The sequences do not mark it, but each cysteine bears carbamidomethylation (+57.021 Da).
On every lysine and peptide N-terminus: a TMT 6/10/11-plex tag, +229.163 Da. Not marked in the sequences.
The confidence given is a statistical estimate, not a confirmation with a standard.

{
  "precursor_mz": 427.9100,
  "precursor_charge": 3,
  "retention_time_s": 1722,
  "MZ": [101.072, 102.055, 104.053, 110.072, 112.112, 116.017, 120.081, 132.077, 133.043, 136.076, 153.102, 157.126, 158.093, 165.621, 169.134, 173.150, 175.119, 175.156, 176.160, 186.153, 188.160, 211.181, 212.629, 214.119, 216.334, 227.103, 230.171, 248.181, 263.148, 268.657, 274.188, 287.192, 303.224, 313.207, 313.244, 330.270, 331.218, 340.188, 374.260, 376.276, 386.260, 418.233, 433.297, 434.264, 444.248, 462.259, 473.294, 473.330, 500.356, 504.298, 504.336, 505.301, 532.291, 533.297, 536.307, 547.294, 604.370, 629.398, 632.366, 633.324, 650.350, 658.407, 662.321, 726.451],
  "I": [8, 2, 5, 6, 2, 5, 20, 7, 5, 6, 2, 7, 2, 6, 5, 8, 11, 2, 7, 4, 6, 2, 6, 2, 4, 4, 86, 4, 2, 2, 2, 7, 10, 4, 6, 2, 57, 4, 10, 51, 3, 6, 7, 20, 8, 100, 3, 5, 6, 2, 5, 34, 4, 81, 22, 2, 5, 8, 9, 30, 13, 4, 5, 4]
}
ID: TMAVNCK
How sure: 0.99
PTMs: only the fixed ones; Elemental formula: C48[13C]8H98N12[15N]2O15S2; Error: +7.4 ppm; Matched intensity: 69%; Bonds covered: 6 of 6; Protein match: Titin (Ttn, A2ASS6)
Labelled peaks: 376.276 y1, 536.307 y2, 268.657 y2++, 650.350 y3, 331.218 b1, 462.259 b2, 533.297 b3, 632.366 b4, 633.324 y3-NH3, 444.248 b2-H2O, 303.224 a1, 434.264 a2, 505.301 a3, 604.370 a4, 214.119 internal VN, 104.053 M immonium, 133.043 C(cam) immonium, 230.171 cleaved tag

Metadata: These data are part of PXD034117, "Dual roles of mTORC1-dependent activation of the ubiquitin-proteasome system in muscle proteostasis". This one is from Mus musculus. Experimental condition: material: skeletal muscle. Peptides were produced with trypsin as the protease. Which instrument? Q Exactive HF.